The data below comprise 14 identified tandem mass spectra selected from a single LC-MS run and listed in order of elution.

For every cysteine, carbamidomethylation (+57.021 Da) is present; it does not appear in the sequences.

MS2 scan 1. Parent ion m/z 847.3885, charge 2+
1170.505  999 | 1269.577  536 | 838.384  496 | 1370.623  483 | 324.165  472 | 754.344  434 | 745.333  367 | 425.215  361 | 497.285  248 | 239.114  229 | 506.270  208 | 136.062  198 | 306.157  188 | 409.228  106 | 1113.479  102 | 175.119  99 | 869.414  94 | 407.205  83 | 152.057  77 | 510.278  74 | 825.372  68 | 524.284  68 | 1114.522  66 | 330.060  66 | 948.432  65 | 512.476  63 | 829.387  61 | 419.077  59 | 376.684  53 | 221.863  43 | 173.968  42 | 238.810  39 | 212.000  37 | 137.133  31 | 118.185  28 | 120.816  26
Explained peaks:
175.119 → y1
409.228 → y3
510.278 → y4
869.414 → y7
1113.479 → y9
1170.505 → y10
1269.577 → y11
1370.623 → y12
754.344 → y13^2
324.165 → b3
425.215 → b4
524.284 → b5
825.372 → b8
745.333 → y13-18^2
306.157 → b3-18
407.205 → b4-18
506.270 → b5-18
838.384 → p-18^2
239.114 → int(HT)
Candidates, best first:
- SVHTVGEDTEETPHR 0.99

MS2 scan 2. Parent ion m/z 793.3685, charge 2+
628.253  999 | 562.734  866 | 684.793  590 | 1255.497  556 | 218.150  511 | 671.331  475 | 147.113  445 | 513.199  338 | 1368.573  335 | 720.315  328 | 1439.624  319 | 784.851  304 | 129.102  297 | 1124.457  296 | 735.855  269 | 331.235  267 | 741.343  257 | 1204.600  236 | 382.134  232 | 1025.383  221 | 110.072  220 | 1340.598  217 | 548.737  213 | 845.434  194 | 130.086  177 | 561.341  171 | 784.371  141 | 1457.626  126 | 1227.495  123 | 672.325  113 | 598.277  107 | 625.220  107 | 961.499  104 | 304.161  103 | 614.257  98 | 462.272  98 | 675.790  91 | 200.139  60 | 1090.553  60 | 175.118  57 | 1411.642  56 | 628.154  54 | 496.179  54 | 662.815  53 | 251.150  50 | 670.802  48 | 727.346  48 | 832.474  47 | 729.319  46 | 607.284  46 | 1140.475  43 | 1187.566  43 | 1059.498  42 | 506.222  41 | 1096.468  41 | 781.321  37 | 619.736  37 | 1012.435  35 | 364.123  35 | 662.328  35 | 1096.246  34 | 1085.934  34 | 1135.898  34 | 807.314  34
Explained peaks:
147.113 → y1
218.150 → y2
331.235 → y3
462.272 → y4
561.341 → y5
832.474 → y7
961.499 → y8
1090.553 → y9
1204.600 → y10
671.331 → y11^2
735.855 → y12^2
382.134 → b3
496.179 → b4
625.220 → b5
1025.383 → b8
513.199 → b8^2
1124.457 → b9
562.734 → b9^2
1255.497 → b10
628.253 → b10^2
1368.573 → b11
684.793 → b11^2
1439.624 → b12
720.315 → b12^2
129.102 → y1-18
130.086 → y1-17
200.139 → y2-18
1187.566 → y10-17
662.328 → y11-18^2
662.815 → y11-17^2
727.346 → y12-17^2
364.123 → b3-18
619.736 → b10-17^2
675.790 → b11-18^2
1096.468 → a9
784.371 → p-18^2
784.851 → p-17^2
110.072 → immonium H
Candidates, best first:
- DEHNEERDVMLAK 0.99

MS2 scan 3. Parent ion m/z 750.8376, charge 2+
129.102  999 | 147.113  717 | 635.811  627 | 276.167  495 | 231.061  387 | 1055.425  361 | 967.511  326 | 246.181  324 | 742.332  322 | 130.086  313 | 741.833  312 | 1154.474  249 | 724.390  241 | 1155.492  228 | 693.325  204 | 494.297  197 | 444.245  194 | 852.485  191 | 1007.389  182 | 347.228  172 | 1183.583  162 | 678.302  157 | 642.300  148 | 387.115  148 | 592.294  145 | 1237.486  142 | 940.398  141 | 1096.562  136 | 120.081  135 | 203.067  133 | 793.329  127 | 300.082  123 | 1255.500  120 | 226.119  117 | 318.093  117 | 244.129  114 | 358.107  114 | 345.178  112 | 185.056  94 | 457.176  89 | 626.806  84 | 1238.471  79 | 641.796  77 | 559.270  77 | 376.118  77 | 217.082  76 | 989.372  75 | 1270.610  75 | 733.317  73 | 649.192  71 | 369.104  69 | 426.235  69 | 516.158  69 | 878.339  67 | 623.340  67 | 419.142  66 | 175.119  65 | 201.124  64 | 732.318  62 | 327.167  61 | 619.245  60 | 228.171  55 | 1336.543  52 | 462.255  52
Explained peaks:
147.113 → y1
246.181 → y2
347.228 → y3
494.297 → y4
623.340 → y5
724.390 → y6
852.485 → y7
967.511 → y8
1096.562 → y9
1183.583 → y10
592.294 → y10^2
1270.610 → y11
635.811 → y11^2
693.325 → y12^2
231.061 → b2
318.093 → b3
649.192 → b6
878.339 → b8
1007.389 → b9
1255.500 → b11
129.102 → y1-18
130.086 → y1-17
228.171 → y2-18
626.806 → y11-18^2
300.082 → b3-18
387.115 → b4-18
516.158 → b5-18
989.372 → b9-18
1237.486 → b11-18
1238.471 → b11-17
619.245 → b11-18^2
1336.543 → b12-18
203.067 → a2
741.833 → p-18^2
742.332 → p-17^2
201.124 → int(TV)
217.082 → int(SE)
244.129 → int(DK)
327.167 → int(DKT-18)
345.178 → int(DKT)
419.142 → int(DSSE)
120.081 → immonium F
Candidates, best first:
- DDSSEDKTEFTVK 0.99

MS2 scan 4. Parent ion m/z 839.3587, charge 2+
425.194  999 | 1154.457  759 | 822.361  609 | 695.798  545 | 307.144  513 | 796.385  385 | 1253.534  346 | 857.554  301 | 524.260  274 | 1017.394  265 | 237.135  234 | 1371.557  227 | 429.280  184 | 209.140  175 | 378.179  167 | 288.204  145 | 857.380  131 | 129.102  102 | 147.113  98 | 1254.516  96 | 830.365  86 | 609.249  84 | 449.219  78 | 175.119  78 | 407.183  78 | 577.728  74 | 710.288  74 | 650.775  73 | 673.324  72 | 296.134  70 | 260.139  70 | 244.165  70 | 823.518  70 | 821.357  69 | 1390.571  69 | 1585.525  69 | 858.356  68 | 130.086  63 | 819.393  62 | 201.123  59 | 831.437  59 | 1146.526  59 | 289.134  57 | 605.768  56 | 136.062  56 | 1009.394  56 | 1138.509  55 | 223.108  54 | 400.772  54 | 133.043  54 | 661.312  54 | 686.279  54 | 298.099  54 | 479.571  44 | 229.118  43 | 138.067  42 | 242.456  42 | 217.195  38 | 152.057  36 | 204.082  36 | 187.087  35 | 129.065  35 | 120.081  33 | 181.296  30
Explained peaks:
147.113 → y1
307.144 → y2
378.179 → y3
449.219 → y4
609.249 → y5
710.288 → y6
857.380 → y7
1017.394 → y8
1154.457 → y9
577.728 → y9^2
1253.534 → y10
1390.571 → y11
695.798 → y11^2
425.194 → b3
524.260 → b4
661.312 → b5
821.357 → b6
650.775 → b10^2
1371.557 → b11
686.279 → b11^2
129.102 → y1-18
130.086 → y1-17
289.134 → y2-18
407.183 → b3-18
260.139 → a2
830.365 → p-18^2
209.140 → int(HV-28)
237.135 → int(HV)
298.099 → int(HC)
120.081 → immonium F
133.043 → immonium C(cam)
Candidates, best first:
- TWHVHCFTCAACK 0.99

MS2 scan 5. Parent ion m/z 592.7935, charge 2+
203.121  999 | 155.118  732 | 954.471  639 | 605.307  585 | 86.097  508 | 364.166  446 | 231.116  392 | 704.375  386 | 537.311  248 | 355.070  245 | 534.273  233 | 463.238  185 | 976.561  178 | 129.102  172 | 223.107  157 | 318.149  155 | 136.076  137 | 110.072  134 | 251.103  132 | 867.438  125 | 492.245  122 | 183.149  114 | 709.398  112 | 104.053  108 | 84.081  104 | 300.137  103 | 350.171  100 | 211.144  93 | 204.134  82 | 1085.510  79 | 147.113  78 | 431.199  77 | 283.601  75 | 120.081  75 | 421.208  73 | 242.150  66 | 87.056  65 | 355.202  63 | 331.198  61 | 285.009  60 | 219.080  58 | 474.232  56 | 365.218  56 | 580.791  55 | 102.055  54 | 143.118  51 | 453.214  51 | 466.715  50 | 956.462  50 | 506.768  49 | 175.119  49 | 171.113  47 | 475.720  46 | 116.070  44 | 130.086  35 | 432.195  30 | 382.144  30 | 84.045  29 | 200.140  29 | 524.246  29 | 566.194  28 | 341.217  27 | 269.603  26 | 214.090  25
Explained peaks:
147.113 → y1
204.134 → y2
364.166 → y3
463.238 → y4
534.273 → y5
605.307 → y6
704.375 → y7
867.438 → y8
954.471 → y9
1085.510 → y10
231.116 → b2
318.149 → b3
129.102 → y1-18
130.086 → y1-17
300.137 → b3-18
203.121 → a2
143.118 → int(VA-28)
171.113 → int(VA)
219.080 → int(MS)
223.107 → int(SY-28)
242.150 → int(VAA)
251.103 → int(SY)
341.217 → int(VAAV)
350.171 → int(SYV)
382.144 → int(MSY)
421.208 → int(SYVA)
84.081 → immonium K-17
104.053 → immonium M
136.076 → immonium Y
Candidates, best first:
- VMSYVAAVCGK 0.99

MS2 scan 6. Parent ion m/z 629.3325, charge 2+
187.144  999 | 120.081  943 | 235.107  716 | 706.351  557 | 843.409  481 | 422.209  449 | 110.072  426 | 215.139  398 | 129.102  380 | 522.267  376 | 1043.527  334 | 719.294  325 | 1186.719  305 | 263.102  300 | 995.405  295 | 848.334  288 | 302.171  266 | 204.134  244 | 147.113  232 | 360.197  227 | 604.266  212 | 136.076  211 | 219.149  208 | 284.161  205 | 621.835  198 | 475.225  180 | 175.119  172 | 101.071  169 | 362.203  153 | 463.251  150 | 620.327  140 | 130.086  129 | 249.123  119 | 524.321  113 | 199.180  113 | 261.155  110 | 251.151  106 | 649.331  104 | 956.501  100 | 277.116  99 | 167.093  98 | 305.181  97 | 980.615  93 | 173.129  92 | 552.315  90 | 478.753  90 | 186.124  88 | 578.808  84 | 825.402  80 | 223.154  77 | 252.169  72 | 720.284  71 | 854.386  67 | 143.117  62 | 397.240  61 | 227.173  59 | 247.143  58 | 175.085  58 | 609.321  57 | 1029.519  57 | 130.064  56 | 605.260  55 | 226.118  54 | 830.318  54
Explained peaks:
147.113 → y1
204.134 → y2
305.181 → y3
362.203 → y4
463.251 → y5
649.331 → y6
706.351 → y7
843.409 → y8
422.209 → y8^2
956.501 → y9
478.753 → y9^2
1043.527 → y10
522.267 → y10^2
578.808 → y11^2
215.139 → b2
302.171 → b3
552.315 → b5
129.102 → y1-18
130.086 → y1-17
186.124 → y2-18
825.402 → y8-18
284.161 → b3-18
187.144 → a2
524.321 → a5
620.327 → p-18^2
223.154 → int(LH-28)
251.151 → int(LH)
110.072 → immonium H
Candidates, best first:
- TLSLHGWTGTGK 0.99

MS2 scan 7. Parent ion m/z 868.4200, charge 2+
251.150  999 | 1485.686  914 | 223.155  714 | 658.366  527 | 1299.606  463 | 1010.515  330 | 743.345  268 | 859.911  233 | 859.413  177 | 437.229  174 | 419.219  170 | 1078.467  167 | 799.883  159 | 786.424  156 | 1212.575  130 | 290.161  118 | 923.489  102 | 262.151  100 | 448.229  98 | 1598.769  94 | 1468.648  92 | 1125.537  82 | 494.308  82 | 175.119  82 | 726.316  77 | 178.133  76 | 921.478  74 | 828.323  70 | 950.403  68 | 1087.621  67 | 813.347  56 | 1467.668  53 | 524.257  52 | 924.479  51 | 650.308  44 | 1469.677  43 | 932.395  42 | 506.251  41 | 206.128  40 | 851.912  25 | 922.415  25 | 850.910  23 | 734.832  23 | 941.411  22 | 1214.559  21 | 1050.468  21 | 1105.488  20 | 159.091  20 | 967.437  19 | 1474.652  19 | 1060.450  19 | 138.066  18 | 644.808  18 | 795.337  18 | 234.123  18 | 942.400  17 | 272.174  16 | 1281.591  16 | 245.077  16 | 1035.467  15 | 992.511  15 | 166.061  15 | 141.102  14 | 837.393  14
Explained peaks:
175.119 → y1
262.151 → y2
448.229 → y3
658.366 → y5
786.424 → y6
923.489 → y7
1010.515 → y8
1125.537 → y9
1212.575 → y10
1299.606 → y11
650.308 → y11^2
1485.686 → y12
743.345 → y12^2
1598.769 → y13
799.883 → y13^2
251.150 → b2
437.229 → b3
524.257 → b4
726.316 → b6
813.347 → b7
950.403 → b8
1078.467 → b9
644.808 → b11^2
992.511 → y8-18
1281.591 → y11-18
1467.668 → y12-18
1468.648 → y12-17
734.832 → y12-17^2
419.219 → b3-18
506.251 → b4-18
795.337 → b7-18
932.395 → b8-18
1060.450 → b9-18
223.155 → a2
922.415 → a8
1050.468 → a9
859.413 → p-18^2
859.911 → p-17^2
159.091 → immonium W
Candidates, best first:
- HLWSSDSHQPLWSR 0.99

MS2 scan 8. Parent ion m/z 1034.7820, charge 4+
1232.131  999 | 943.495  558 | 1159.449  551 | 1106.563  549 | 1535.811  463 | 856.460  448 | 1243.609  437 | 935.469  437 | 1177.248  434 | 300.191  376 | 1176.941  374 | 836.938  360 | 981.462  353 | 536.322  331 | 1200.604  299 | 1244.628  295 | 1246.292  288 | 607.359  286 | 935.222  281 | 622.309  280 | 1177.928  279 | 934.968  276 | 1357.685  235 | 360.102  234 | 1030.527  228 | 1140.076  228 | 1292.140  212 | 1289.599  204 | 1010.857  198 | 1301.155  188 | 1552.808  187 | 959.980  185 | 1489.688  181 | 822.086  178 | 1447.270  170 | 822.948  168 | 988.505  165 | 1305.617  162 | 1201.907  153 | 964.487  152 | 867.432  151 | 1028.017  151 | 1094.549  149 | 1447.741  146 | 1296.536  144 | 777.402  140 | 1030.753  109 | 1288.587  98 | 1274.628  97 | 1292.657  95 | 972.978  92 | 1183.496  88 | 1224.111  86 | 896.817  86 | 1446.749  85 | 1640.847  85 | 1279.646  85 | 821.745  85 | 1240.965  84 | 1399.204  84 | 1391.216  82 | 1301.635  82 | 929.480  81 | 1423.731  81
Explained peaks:
856.460 → y7
943.495 → y8
1106.563 → y9
1243.609 → y10
622.309 → y10^2
1552.808 → y13
1140.076 → y20^2
1232.131 → y22^2
821.745 → y22^3
867.432 → y23^3
1176.941 → y33^3
1200.604 → y34^3
1246.292 → y35^3
300.191 → b3
536.322 → b5
607.359 → b6
1535.811 → b16
836.938 → b17^2
1028.017 → b21^2
1292.140 → b26^2
1446.749 → b29^2
822.086 → y22^3 M+1
Candidates, best first:
- SVLVHAGSQGQSSALLHPSPTNQQASPVIHYSPTNQQLR isolated at M+1 0.90

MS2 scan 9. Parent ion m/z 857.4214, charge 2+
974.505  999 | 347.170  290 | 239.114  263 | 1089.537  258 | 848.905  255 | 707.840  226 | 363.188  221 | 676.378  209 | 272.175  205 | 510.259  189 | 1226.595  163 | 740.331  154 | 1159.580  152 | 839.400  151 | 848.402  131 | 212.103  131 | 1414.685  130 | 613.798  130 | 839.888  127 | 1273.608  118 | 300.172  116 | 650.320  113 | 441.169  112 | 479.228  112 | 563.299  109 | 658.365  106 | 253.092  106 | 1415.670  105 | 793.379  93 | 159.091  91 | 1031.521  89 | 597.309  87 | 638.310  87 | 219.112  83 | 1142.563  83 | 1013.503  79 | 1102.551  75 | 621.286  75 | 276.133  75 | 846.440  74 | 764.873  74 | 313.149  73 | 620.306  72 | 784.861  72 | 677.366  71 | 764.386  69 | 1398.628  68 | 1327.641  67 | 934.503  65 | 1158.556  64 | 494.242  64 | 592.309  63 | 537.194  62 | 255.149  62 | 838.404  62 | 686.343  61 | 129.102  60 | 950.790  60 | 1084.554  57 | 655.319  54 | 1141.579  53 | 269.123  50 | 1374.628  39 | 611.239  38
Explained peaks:
650.320 → y5
974.505 → y8
1089.537 → y9
1226.595 → y10
613.798 → y10^2
1327.641 → y11
1414.685 → y12
707.840 → y12^2
764.386 → y13^2
300.172 → b2
740.331 → b6
655.319 → y11-18^2
272.175 → a2
848.402 → p-18^2
848.905 → p-17^2
212.103 → int(PN)
239.114 → int(TH)
253.092 → int(HD)
159.091 → immonium W
Candidates, best first:
- WLSTHDPNITWSTR 0.99

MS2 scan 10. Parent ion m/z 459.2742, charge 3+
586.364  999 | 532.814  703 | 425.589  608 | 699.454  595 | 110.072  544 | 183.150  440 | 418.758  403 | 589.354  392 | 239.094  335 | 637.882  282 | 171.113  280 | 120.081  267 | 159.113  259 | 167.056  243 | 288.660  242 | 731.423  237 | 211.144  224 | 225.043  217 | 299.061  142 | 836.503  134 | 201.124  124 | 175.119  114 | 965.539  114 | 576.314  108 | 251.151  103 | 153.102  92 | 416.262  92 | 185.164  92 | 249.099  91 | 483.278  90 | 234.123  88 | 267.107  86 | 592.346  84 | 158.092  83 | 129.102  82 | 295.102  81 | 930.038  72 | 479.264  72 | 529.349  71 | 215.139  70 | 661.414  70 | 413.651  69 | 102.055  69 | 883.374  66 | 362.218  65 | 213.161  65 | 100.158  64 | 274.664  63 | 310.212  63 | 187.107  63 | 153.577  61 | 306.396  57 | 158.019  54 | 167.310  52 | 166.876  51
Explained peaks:
175.119 → y1
416.262 → y3
529.349 → y4
586.364 → y5
699.454 → y6
836.503 → y7
418.758 → y7^2
965.539 → y8
483.278 → y8^2
532.814 → y9^2
589.354 → y10^2
637.882 → y11^2
425.589 → y11^3
158.092 → y1-17
592.346 → b11-18^2
171.113 → a2
183.150 → int(PI-28)
185.164 → int(IV-28)
211.144 → int(PI)
213.161 → int(IV)
249.099 → int(EH-18)
251.151 → int(HL)
267.107 → int(EH)
310.212 → int(PIV)
479.264 → int(IVEH)
576.314 → int(PIVEH)
102.055 → immonium E
110.072 → immonium H
Candidates, best first:
- TPIVEHLGLQIR 0.99

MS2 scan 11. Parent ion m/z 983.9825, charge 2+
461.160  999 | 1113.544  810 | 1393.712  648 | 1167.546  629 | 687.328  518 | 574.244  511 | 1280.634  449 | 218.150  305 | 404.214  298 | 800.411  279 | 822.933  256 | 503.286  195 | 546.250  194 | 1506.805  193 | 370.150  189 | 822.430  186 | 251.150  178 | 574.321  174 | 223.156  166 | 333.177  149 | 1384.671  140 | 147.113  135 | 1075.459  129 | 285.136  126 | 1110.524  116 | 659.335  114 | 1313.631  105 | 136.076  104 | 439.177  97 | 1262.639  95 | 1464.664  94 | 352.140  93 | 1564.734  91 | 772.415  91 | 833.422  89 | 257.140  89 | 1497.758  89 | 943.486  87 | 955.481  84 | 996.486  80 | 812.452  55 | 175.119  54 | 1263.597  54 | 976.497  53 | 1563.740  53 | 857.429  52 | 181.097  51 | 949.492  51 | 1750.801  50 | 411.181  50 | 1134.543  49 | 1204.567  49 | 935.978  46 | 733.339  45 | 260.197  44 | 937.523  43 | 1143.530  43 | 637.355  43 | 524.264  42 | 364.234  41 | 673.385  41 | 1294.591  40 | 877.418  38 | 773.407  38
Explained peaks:
147.113 → y1
218.150 → y2
333.177 → y3
404.214 → y4
503.286 → y5
574.321 → y6
673.385 → y7
833.422 → y8
996.486 → y9
1110.524 → y10
1167.546 → y11
1280.634 → y12
1393.712 → y13
1506.805 → y14
822.430 → y15^2
461.160 → b3
574.244 → b4
687.328 → b5
800.411 → b6
857.429 → b7
1134.543 → b9
1464.664 → b12
1563.740 → b13
1262.639 → y12-18
1263.597 → y12-17
546.250 → a4
659.335 → a5
772.415 → a6
223.156 → int(HI-28)
251.150 → int(HI)
364.234 → int(HIL)
411.181 → int(CHI)
524.264 → int(CHIL)
136.076 → immonium Y
822.933 → y15^2 M+1
1564.734 → b13 M+1
Candidates, best first:
- YCHILLGNYCVAVADAK 0.99

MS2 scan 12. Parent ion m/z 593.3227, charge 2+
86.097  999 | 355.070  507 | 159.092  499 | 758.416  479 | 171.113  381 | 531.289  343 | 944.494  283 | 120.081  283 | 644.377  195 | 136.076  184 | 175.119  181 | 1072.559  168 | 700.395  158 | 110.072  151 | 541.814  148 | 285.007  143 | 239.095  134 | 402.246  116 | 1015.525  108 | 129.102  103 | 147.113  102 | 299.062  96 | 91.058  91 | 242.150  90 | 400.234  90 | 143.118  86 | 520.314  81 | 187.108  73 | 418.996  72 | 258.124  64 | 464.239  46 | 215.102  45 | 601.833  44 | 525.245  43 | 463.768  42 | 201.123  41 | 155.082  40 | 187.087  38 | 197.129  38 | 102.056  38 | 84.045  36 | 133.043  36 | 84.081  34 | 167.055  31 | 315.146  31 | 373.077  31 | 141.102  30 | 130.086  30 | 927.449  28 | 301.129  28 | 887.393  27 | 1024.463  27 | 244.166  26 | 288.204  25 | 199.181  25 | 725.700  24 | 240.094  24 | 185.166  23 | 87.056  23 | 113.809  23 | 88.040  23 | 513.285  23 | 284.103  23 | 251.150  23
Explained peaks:
175.119 → y1
288.204 → y2
402.246 → y3
531.289 → y4
644.377 → y5
758.416 → y6
944.494 → y7
1015.525 → y8
1072.559 → y9
171.113 → b2
242.150 → b3
513.285 → y4-18
464.239 → y7-17^2
525.245 → b5-17
143.118 → a2
258.124 → int(AW)
301.129 → int(WN)
315.146 → int(GAW)
84.045 → immonium E-18
86.097 → immonium L/I
87.056 → immonium N
102.056 → immonium E
159.092 → immonium W
Candidates, best first:
- LGAWNLENLR 0.99

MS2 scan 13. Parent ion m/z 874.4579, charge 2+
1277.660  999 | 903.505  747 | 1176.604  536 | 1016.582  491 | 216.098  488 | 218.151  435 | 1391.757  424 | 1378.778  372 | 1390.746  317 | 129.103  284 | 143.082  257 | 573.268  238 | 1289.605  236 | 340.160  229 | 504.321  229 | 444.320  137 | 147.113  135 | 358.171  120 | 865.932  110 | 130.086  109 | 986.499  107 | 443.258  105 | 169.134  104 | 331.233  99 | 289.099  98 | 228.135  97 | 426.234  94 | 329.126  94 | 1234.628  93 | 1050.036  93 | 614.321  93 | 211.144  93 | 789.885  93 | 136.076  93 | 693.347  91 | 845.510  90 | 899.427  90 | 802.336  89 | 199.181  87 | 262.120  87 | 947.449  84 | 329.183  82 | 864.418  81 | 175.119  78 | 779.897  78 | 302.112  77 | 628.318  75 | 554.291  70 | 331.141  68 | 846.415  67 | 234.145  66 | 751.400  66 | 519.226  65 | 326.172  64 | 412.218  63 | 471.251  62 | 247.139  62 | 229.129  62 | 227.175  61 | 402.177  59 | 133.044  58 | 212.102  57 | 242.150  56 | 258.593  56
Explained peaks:
147.113 → y1
218.151 → y2
331.233 → y3
444.320 → y4
903.505 → y8
1016.582 → y9
1176.604 → y10
1277.660 → y11
1390.746 → y12
143.082 → b2
358.171 → b4
471.251 → b5
129.103 → y1-18
130.086 → y1-17
751.400 → y13-17^2
212.102 → b3-18
340.160 → b4-18
554.291 → b6-18
443.258 → a5
865.932 → p-17^2
199.181 → int(LI-28)
216.098 → int(SQ)
227.175 → int(LI)
242.150 → int(QL)
329.183 → int(SQL)
331.141 → int(CLG)
133.044 → immonium C(cam)
1391.757 → y12 M+1
Candidates, best first:
- AASQLTCLGCLELIAK 0.99

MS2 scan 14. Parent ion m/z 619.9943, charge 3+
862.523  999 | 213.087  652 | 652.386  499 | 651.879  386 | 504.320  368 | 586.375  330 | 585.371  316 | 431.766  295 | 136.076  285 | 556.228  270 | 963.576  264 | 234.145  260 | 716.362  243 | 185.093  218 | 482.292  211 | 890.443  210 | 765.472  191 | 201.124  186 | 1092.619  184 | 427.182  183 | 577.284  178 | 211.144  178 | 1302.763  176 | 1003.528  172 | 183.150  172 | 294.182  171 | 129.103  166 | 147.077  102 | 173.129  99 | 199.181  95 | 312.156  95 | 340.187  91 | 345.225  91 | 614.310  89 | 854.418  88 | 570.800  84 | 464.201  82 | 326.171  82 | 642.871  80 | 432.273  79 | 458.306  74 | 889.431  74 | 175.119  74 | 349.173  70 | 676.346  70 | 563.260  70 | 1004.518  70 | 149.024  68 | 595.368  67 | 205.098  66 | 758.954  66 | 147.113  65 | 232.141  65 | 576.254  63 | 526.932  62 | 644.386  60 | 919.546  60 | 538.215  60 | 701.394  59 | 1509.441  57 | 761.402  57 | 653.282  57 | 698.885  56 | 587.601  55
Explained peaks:
175.119 → y1
232.141 → y2
345.225 → y3
458.306 → y4
595.368 → y5
652.386 → y6
765.472 → y7
862.523 → y8
431.766 → y8^2
963.576 → y9
482.292 → y9^2
1092.619 → y10
1302.763 → y12
651.879 → y12^2
213.087 → b2
312.156 → b3
427.182 → b4
556.228 → b5
653.282 → b6
642.871 → y12-18^2
538.215 → b5-18
185.093 → a2
183.150 → int(PL-28)
211.144 → int(PL)
340.187 → int(EPL)
Candidates, best first:
- PDVDEPLETPLGHILGR 0.99

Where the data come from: Sampled organism(s): Homo sapiens. Experimental condition: run type: fraction series; strain: Hep3B; material: cells; health: hepatocellular carcinoma; method: Q Exactive, data-dependent LC-MS/MS; fraction: fraction 13. The experiment used HCD for fragmentation.